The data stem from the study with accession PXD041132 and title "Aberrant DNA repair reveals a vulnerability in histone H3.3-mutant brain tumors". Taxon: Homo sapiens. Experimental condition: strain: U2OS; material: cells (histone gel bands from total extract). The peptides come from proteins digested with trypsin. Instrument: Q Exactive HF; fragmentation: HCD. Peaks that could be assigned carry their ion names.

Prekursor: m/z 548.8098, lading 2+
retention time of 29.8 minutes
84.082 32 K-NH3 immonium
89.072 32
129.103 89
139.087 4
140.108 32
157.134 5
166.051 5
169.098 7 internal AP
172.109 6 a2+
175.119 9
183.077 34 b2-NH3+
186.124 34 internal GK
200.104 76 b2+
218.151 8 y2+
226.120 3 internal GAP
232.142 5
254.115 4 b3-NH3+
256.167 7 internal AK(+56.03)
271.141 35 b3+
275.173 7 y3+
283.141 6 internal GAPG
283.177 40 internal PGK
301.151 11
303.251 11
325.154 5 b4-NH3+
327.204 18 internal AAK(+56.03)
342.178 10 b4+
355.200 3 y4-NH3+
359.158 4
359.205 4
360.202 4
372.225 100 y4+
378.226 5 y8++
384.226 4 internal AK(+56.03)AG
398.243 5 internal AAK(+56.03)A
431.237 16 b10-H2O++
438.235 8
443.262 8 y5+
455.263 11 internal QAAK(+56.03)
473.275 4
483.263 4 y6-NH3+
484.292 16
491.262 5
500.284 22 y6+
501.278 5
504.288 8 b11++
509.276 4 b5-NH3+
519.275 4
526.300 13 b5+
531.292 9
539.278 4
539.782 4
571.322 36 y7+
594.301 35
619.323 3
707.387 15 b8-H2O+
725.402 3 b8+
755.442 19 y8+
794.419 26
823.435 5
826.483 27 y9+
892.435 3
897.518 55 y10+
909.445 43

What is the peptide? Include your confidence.
AQAAK(+56.03)AGAPGKA
Posterior probability: 90%